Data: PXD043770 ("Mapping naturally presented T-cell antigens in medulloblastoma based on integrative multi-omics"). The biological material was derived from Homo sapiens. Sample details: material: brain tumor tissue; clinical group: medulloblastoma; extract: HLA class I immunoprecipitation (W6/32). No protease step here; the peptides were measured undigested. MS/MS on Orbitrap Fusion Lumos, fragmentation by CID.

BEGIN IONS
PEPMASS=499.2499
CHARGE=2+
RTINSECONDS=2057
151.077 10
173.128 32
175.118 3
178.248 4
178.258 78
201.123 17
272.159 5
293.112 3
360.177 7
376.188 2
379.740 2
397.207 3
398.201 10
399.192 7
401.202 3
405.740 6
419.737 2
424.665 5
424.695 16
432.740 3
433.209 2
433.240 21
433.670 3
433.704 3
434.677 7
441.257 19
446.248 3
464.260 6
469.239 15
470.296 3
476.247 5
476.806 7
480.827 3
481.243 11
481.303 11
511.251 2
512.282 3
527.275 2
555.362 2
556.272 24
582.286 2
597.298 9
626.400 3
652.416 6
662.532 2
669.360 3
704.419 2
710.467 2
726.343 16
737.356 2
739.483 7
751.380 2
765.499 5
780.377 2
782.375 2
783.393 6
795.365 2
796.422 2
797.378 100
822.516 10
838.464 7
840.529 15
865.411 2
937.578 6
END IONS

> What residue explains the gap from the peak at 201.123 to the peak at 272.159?
The residue matching the gap of 71.036 is alanine (A), residue mass 71.037.

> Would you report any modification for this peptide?
Nope.

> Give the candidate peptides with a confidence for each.
SIAEQAHEL - secure, 99%

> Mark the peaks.
a2 at 173.128, b2 at 201.123, b3 at 272.159, b7-H2O++ at 360.177, y3 at 398.201, y7++ at 399.192, b4 at 401.202, b8-H2O++ at 424.695, b8++ at 433.704, y4 at 469.239, b5-H2O at 511.251, b6-H2O at 582.286, y5 at 597.298, y6 at 726.343, b7 at 737.356, y7 at 797.378
Probably co-isolated: RTIAPIIGR (2+, m/z 498.82): y1 at 175.118, y5 at 555.362, y6 at 626.400, b6 at 652.416, y7 at 739.483, b7 at 765.499, b8 at 822.516, y8 at 840.529